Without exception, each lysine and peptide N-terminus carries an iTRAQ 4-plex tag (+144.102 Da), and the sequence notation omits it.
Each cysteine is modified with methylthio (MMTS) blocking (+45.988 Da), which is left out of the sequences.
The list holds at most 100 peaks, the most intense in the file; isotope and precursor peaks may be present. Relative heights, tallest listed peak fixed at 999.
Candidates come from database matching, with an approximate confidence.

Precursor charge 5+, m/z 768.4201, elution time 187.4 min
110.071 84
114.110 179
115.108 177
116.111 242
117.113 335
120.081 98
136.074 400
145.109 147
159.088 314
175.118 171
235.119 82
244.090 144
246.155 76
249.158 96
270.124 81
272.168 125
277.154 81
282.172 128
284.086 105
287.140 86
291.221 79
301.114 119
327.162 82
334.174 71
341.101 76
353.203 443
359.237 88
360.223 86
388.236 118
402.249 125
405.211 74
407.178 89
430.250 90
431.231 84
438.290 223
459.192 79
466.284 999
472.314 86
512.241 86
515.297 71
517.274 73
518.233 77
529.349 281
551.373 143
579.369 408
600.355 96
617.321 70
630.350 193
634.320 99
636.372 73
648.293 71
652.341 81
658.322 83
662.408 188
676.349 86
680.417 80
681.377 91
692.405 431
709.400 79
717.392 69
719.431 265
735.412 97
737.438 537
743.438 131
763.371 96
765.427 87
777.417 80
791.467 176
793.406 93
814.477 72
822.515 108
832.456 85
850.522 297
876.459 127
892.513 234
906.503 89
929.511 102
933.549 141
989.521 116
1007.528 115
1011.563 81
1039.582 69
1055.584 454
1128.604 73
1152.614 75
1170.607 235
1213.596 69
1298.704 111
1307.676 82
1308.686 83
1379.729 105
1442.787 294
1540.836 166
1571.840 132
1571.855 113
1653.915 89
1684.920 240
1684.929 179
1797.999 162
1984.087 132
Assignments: y1 +R at 175.118; y2 +A at 246.155; y3 +I at 359.237; y6 +YGL at 692.405; y7 +V at 791.467; y8 +T at 892.513; y9 +Y at 1055.584; y10 +D at 1170.607; y11 +K at 1442.787; y12 +E at 1571.855; y13 +L at 1684.929; y14 +L at 1797.999; y15 +W at 1984.087; b2 +HA at 353.203; b3 +L at 466.284; b4 +I at 579.369; b5 +T at 680.417; b6 +G at 737.438; b7 +I at 850.522; b12 at 1308.686; b13 +A at 1379.729; y12-H2O^2 at 777.417; b5-H2O at 662.408; b6-H2O at 719.431; b8-H2O at 933.549; a3 at 438.290; a4 at 551.373; int(QD) at 244.090; int(YL-CO) at 249.158; int(YL) at 277.154; int(GQD) at 301.114; int(YGL) at 334.174; int(GAYL) at 405.211; int(EKD) at 517.274; int(LEKD) at 630.350; int(KDYT) at 652.341; immonium H at 110.071; immonium Y at 136.074; immonium W at 159.088; intact tag at 145.109; reporter ion at 114.110; reporter ion at 115.108; reporter ion at 116.111; reporter ion at 117.113
Possible peptides:
- HALITGITGQDGAYLAQWLLEKDYTVYGLIAR	near certain
PTMs: only the fixed ones
Molecular formula: C172[13C]6H277N43[15N]2O49
Monoisotopic mass: 3837.0709 Da
Precursor error: -1.8 ppm
Share of listed intensity explained: 63%
Cleavages seen: 21 of 31
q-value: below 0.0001
Organism: Acidithiobacillus ferrooxidans
Residues whose order the peaks leave open: H1-A2, T8-G12, Y14-Q17, Y27-L29

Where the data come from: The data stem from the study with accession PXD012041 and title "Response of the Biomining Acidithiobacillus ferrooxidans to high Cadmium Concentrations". The sample originates from Acidithiobacillus ferrooxidans ATCC 53993. Recorded for this sample: strain: ATCC 53993; material: cells; itraq mix: control (114), adapted to 100 mM CdSO4 (115), 60 min shock in 75 mM CdSO4 (116). Digest: trypsin. Recorded on TripleTOF 5600.